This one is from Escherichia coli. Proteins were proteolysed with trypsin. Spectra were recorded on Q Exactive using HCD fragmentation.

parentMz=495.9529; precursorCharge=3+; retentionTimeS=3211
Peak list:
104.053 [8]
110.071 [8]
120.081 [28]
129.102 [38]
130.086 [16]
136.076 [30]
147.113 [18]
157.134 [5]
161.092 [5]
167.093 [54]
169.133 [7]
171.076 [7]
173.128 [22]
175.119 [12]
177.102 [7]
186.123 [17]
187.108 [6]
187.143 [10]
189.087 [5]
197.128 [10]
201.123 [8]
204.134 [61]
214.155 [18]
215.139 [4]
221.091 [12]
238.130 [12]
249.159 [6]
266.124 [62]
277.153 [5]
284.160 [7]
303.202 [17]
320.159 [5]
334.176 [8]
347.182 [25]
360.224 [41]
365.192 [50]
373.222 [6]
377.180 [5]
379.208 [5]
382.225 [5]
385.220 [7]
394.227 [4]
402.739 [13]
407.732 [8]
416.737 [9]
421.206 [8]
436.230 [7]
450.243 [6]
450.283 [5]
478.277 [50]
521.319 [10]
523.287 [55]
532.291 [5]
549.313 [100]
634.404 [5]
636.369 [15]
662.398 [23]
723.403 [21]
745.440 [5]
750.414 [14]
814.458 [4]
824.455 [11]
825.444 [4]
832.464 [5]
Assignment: (+57.02)-HAVIALTSIYGVGK (possible); H(+57.02)AVIALTSIYGVGK (unlikely)
Peaks accounted for under the best match:
m/z 110.07: H immonium
m/z 129.10: y1-H2O
m/z 130.09: y1-NH3
m/z 136.08: Y immonium
m/z 147.11: y1
m/z 161.09: internal TS-CO
m/z 167.09: a1
m/z 171.08: internal TS-H2O
m/z 173.13: internal SI-CO
m/z 186.12: y2-H2O
m/z 187.11: y2-NH3
m/z 187.14: internal LT-CO
m/z 189.09: internal TS
m/z 197.13: internal LT-H2O
m/z 201.12: internal SI
m/z 204.13: y2
m/z 215.14: internal LT
m/z 221.09: internal YG
m/z 238.13: a2
m/z 249.16: internal IY-CO
m/z 266.12: b2
m/z 277.15: internal IY
m/z 303.20: y3
m/z 320.16: internal YGV
m/z 334.18: internal IYG
m/z 347.18: b3-H2O
m/z 360.22: y4
m/z 365.19: b3
m/z 373.22: b7-H2O++
m/z 377.18: internal YGVG
m/z 382.23: b7++
m/z 416.74: b8-H2O++
m/z 421.21: internal SIYG
m/z 450.28: a4
m/z 478.28: b4
m/z 521.32: a5
m/z 523.29: y5
m/z 549.31: b5
m/z 634.40: a6
m/z 636.37: y6
m/z 662.40: b6
m/z 723.40: y7
m/z 745.44: b7-H2O
m/z 824.46: y8
m/z 832.46: b8-H2O